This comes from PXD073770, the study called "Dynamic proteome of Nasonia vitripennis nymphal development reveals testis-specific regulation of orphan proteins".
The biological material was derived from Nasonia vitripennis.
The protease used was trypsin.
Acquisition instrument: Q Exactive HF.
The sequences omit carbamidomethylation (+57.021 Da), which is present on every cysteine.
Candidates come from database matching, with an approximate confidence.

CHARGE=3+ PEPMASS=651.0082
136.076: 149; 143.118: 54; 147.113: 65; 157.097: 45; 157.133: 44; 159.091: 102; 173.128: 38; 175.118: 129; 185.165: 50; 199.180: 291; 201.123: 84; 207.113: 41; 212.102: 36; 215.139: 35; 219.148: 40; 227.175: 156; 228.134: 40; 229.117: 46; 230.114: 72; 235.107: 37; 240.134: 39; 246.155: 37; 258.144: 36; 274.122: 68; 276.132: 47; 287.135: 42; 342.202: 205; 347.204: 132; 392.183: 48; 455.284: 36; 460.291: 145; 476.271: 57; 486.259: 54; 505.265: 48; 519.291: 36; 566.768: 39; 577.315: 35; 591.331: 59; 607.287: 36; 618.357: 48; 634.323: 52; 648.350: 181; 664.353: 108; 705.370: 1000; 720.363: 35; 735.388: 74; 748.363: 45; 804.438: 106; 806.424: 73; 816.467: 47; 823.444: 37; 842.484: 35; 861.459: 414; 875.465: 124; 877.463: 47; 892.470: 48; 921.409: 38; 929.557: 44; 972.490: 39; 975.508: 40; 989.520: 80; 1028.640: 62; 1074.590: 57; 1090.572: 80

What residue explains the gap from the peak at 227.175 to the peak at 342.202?
The step is 115.027; aspartate (D) has residue mass 115.027 and matches it.

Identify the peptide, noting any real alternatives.
LLDLYGWTQGVGGMITAR
How sure: 99%

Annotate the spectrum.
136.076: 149 [immonium Y]; 143.118: 54 [?]; 147.113: 65 [?]; 157.097: 45 [int. GV]; 157.133: 44 [?]; 159.091: 102 [immonium W]; 173.128: 38 [?]; 175.118: 129 [y1+]; 185.165: 50 [?]; 199.180: 291 [a2+]; 201.123: 84 [int. LD-CO]; 207.113: 41 [?]; 212.102: 36 [int. TQ-H2O]; 215.139: 35 [int. IT]; 219.148: 40 [?]; 227.175: 156 [b2+]; 228.134: 40 [?]; 229.117: 46 [int. LD]; 230.114: 72 [int. TQ]; 235.107: 37 [?]; 240.134: 39 [?]; 246.155: 37 [y2+]; 258.144: 36 [?]; 274.122: 68 [?]; 276.132: 47 [?]; 287.135: 42 [int. TQG]; 342.202: 205 [b3+]; 347.204: 132 [y3+]; 392.183: 48 [int. DLY]; 455.284: 36 [b4+]; 460.291: 145 [y4+]; 476.271: 57 [?]; 486.259: 54 [y10-H2O++]; 505.265: 48 [int. LDLY]; 519.291: 36 [?]; 566.768: 39 [?]; 577.315: 35 [?]; 591.331: 59 [y5+]; 607.287: 36 [?]; 618.357: 48 [b5+]; 634.323: 52 [?]; 648.350: 181 [y6+]; 664.353: 108 [?]; 705.370: 1000 [y7+]; 720.363: 35 [?]; 735.388: 74 [?]; 748.363: 45 [?]; 804.438: 106 [y8+]; 806.424: 73 [?]; 816.467: 47 [?]; 823.444: 37 [?]; 842.484: 35 [?]; 861.459: 414 [b7+]; 875.465: 124 [?]; 877.463: 47 [?]; 892.470: 48 [?]; 921.409: 38 [?]; 929.557: 44 [?]; 972.490: 39 [y10-NH3+]; 975.508: 40 [?]; 989.520: 80 [y10+]; 1028.640: 62 [?]; 1074.590: 57 [?]; 1090.572: 80 [b9+]

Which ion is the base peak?
m/z 705.370 is y7+: the last 7 residues (GGMITAR), charge 1+.

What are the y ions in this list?
y1, y2, y3, y4, y5, y6, y7, y8 and y10.

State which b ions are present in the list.
b2, b3, b4, b5, b7 and b9.

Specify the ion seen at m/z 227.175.
The peak at m/z 227.175 is assigned to b2+, which represents the first 2 residues (LL), charge 1+.